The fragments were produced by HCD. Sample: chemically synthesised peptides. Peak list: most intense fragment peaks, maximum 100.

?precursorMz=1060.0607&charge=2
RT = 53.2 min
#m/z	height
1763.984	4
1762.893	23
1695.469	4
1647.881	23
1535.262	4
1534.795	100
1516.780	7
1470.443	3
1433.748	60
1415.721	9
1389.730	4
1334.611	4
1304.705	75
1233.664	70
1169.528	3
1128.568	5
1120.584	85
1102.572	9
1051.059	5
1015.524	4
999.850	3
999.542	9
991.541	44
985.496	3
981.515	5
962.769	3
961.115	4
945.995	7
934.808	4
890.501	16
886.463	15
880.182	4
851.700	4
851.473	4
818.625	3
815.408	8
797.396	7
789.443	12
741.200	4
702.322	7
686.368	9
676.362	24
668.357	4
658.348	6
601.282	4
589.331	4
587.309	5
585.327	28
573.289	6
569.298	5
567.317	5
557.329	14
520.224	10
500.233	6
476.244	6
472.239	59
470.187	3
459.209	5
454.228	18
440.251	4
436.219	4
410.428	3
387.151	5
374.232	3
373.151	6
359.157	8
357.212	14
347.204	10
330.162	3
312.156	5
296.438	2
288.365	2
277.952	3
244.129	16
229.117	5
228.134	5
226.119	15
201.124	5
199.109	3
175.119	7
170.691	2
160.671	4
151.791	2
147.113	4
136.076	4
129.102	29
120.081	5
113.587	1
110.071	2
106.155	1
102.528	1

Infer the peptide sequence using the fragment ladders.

Precursor: m/z 1060.0607; charge: 2+; neutral mass: 2118.107 Da.

From the C-terminus, the y series, with water plus one proton (19.018) as its origin:
y1 175.119: +156.101 = R
y3 347.204: +172.085 = a gap (could be A + T, in either order)
y4 476.244: +129.040 = E
y5 589.331: +113.087 = L/I
y6 676.362: +87.031 = S
y7 789.443: +113.081 = L/I
y8 890.501: +101.058 = T
y9 991.541: +101.040 = T
y10 1120.584: +129.043 = E
y11 1233.664: +113.080 = L/I
y12 1304.705: +71.041 = A
y13 1433.748: +129.043 = E
y14 1534.795: +101.047 = T
y15 1647.881: +113.086 = L/I
y16 1762.893: +115.012 = D
Last y ion to whole peptide (MH+): 356.22 = an unresolved gap

Starting from a proton (1.007), the b series reads from the N-terminus:
b2 229.117: +228.110 = a gap (could be D + L/I, or E + V, or M + P, in either order)
b3 357.212: +128.095 = K
b4 472.239: +115.027 = D
b5 585.327: +113.088 = L/I
b6 686.368: +101.041 = T
b7 815.408: +129.040 = E
b8 886.463: +71.055 = A
b9 999.542: +113.079 = L/I
b10 1128.568: +129.026 = E

These singly charged ions give only part of the sequence: <228.110>KDLTEALETTLSLE<172.085>R. Each L may be isoleucine.

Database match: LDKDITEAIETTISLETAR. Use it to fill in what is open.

The gap of 228.110 is LD, calculated 228.111.
The gap of 172.085 is TA, calculated 172.085.
Calculated mass 2118.106 Da; observed 2118.107 Da.

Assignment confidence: confident, 99%
Identified fragments:
- 175.119: y1
- 201.124: a2
- 229.117: b2
- 244.129: internal-DK
- 347.204: y3
- 357.212: b3
- 359.157: internal-DKD
- 454.228: b4-H2O
- 459.209: internal-DITE
- 472.239: b4
- 476.244: y4
- 557.329: a5
- 567.317: b5-H2O
- 585.327: b5
- 589.331: y5
- 658.348: y6-H2O
- 668.357: b6-H2O
- 676.362: y6
- 686.368: b6
- 789.443: y7
- 797.396: b7-H2O
- 815.408: b7
- 886.463: b8
- 890.501: y8
- 945.995: y17++
- 981.515: b9-H2O
- 991.541: y9
- 999.542: b9
- 1051.059: p-H2O++
- 1102.572: y10-H2O
- 1120.584: y10
- 1128.568: b10
- 1233.664: y11
- 1304.705: y12
- 1415.721: y13-H2O
- 1433.748: y13
- 1516.780: y14-H2O
- 1534.795: y14
- 1647.881: y15
- 1762.893: y16